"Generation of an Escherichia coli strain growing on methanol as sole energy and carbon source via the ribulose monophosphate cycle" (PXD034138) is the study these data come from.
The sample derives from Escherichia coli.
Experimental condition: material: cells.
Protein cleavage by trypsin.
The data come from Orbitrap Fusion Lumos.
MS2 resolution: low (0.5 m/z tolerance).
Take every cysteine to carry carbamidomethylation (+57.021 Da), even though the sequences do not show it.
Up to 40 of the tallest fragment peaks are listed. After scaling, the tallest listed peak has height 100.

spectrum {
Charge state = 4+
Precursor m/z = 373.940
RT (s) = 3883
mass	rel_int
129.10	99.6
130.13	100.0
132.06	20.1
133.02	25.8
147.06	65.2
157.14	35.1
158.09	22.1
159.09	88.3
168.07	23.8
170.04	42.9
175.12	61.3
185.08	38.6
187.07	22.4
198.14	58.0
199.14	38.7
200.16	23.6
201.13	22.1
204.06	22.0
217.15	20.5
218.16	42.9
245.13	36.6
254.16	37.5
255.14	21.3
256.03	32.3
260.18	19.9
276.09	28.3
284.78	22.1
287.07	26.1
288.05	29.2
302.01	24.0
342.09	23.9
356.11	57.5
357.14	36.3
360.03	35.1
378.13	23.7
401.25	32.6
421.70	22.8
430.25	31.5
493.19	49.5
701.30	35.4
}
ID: RPFKGDWLDCAK
Confidence: very strong, 99%
Modifications: only the fixed ones
Calculated monoisotopic mass: 1491.7293 Da
Explained intensity: 32%
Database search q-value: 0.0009
Precursor neutral mass: 1491.731 Da
Assignments:
| m/z | ion |
|---|---|
| 129.10 | a1 or y1-18 |
| 159.09 | imm(W) |
| 147.06 | y1 |
| 493.19 | y4 |
| 218.16 | y2 |
| 254.16 | b2 |
| 701.30 | b6 |
| 401.25 | b3 |
| 378.13 | y3 |